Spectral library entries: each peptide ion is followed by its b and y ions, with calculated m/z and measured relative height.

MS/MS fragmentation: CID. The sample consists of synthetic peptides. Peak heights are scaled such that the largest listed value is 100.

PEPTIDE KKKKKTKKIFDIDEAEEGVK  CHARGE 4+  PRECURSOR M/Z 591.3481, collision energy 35
246.181 1 y2
257.197 3 b2
303.203 8 y3
316.666 3 y6^2
321.245 5 b5^2
381.187 2 y7^2
385.292 3 b3
420.296 4 b10^3
432.245 15 y4
435.816 1 b7^2
438.701 6 y8^2
458.638 29 b11^3
495.243 3 y9^2
496.333 83 b12^3
498.256 4 y13^3
499.863 4 b8^2
513.387 8 b4
534.675 100 b13^3
540.954 4 y14^3
552.756 9 y10^2
556.406 9 b9^2
561.288 30 y5
574.637 16 y15^3
577.689 59 b14^3
601.368 14 b15^3
617.335 7 y16^3
626.291 3 y11^2
629.940 7 b10^2
632.325 52 y6
641.482 2 b5
644.382 27 b16^3
660.033 5 y17^3
682.833 4 y12^2
687.453 18 b11^2
702.732 7 y18^3
706.404 11 b18^3
739.426 18 b19^3
742.530 2 b6
743.995 50 b12^2
745.430 54 y19^3
746.880 17 y13^2
761.368 40 y7
801.509 29 b13^2
810.928 4 y14^2
861.451 7 y15^2
866.030 12 b14^2
870.625 1 b7
876.395 44 y8
901.549 6 b15^2
925.499 2 y16^2
989.479 9 y9
1053.594 2 y18^2
1059.102 3 b18^2
1104.505 1 y10

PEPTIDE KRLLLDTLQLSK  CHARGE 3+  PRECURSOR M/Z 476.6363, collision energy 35
147.113 6 y1
199.647 11 b3^2
234.145 38 y2
256.189 4 b4^2
285.203 4 b2
294.689 11 y5^2
312.731 28 b5^2
345.213 13 y6^2
347.229 43 y3
370.245 94 b6^2
398.287 17 b3
402.727 9 y7^2
420.769 21 b7^2
459.269 55 y8^2
511.371 28 b4
541.340 21 b9^2
588.372 77 y5
597.882 19 b10^2
624.456 30 b5
641.398 26 b11^2
650.403 28 y11^2
689.419 100 y6
739.482 21 b6
804.446 74 y7
840.530 6 b7
917.530 6 y8
953.614 4 b8

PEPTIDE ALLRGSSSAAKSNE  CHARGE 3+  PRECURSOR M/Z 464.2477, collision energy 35
148.060 3 y1
185.128 18 b2
299.687 3 b6^2
310.156 15 y6^2
343.203 6 b7^2
353.672 15 y7^2
386.719 24 b8^2
397.188 6 y8^2
422.238 41 b9^2
440.704 12 y9^2
454.314 6 b4
477.230 15 y4
521.804 3 b11^2
547.265 15 y11^2
548.267 82 y5
565.320 3 b12^2
598.367 6 b6
603.807 100 y12^2
619.305 32 y6
622.341 56 b13^2
660.349 6 y13^2
685.399 18 b7
706.337 9 y7
772.431 15 b8

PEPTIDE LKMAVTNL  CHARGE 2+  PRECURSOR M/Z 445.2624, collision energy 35
132.102 9 y1
242.186 35 b2
246.145 39 y2
272.170 2 b5^2
322.694 1 b6^2
347.193 83 y3
373.227 8 b3
379.715 40 b7^2
388.720 17 y7^2
517.298 7 y5
543.332 100 b5
644.380 28 b6
648.339 54 y6
758.423 48 b7
776.433 7 y7

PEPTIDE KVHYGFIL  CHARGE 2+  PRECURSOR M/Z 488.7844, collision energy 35
228.171 1 b2
245.186 5 y2
365.230 8 b3
366.695 3 b6^2
423.237 100 b7^2
424.737 2 y7^2
449.276 1 y4
528.293 5 b4
585.314 2 b5
612.339 5 y5
732.383 11 b6
749.398 3 y6
845.467 13 b7
848.466 2 y7

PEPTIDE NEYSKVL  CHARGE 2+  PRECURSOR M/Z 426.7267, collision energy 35
132.102 7 y1
231.170 4 y2
244.093 44 b2
311.645 4 b5^2
359.265 4 y3
361.179 2 b6^2
369.705 3 y6^2
407.156 14 b3
446.297 19 y4
494.188 3 b4
609.361 100 y5
622.283 6 b5
721.352 21 b6
738.403 2 y6

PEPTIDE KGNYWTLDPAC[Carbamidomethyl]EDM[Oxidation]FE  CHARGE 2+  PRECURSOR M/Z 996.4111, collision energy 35
295.129 1 y2
442.164 2 y3
463.230 2 b4
557.191 3 y4
649.309 15 b5
686.234 3 y5
750.357 8 b6
775.833 2 b13^2
846.264 19 y6
849.350 23 b14^2
863.441 57 b7
917.302 3 y7
922.885 41 b15^2
978.468 100 b8
1014.354 78 y8
1075.521 1 b9
1129.381 48 y9
1146.558 22 b10
1242.465 8 y10
1306.589 10 b11
1343.513 17 y11
1435.631 9 b12
1529.592 5 y12
1550.658 5 b13
1692.656 1 y13
1697.693 3 b14

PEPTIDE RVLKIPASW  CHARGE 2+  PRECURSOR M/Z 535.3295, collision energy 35
205.097 11 y1
256.177 12 b2
292.129 38 y2
305.724 1 b5^2
354.250 4 b6^2
363.166 3 y3
369.261 7 b3
389.769 22 b7^2
433.285 41 b8^2
460.219 67 y4
497.356 22 b4
573.303 8 y5
610.440 100 b5
701.398 2 y6
707.493 4 b6
778.530 26 b7
814.482 2 y7
865.562 8 b8
913.551 2 y8

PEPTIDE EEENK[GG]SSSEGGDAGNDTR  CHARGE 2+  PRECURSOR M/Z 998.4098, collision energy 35
276.167 9 y2
391.194 8 y3
505.237 17 y4
562.258 41 y5
583.239 5 y12^2
633.295 100 y6
744.316 19 b5
748.322 28 y7
805.344 30 y8
860.830 10 b16^2
862.365 78 y9
869.367 22 y16^2
918.380 8 b7
933.888 15 y17^2
1078.440 37 y11
1134.455 19 b9
1165.472 50 y12
1191.476 6 b10
1248.497 5 b11
1252.504 94 y13
1363.524 34 b12
1434.562 12 b13
1494.641 9 y14
1605.626 17 b15
1720.653 17 b16

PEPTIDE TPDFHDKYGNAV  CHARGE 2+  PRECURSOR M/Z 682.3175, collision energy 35
303.166 2 y3
314.135 6 b3
360.188 1 y4
452.220 10 y8^2
461.203 4 b4
502.727 3 b8^2
523.251 11 y5
525.754 25 y9^2
531.238 4 b9^2
583.267 68 y10^2
588.259 18 b10^2
598.262 10 b5
623.778 100 b11^2
631.794 30 y11^2
651.346 24 y6
713.289 10 b6
766.373 22 y7
841.384 7 b7
903.432 28 y8
1004.447 6 b8
1050.500 11 y9
1061.469 3 b9
1165.527 5 y10
1175.512 1 b10

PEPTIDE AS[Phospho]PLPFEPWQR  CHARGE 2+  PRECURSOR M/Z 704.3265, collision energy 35
303.178 1 y2
431.714 1 y6^2
449.180 19 b4
480.240 17 y7^2
489.257 2 y3
546.232 1 b5
585.309 31 y9^2
586.310 39 y4
668.808 5 y10^2
693.301 4 b6
715.352 7 y5
822.343 11 b7
862.421 3 y6
959.473 100 y7
1072.557 2 y8
1169.610 1 y9
1233.534 2 b10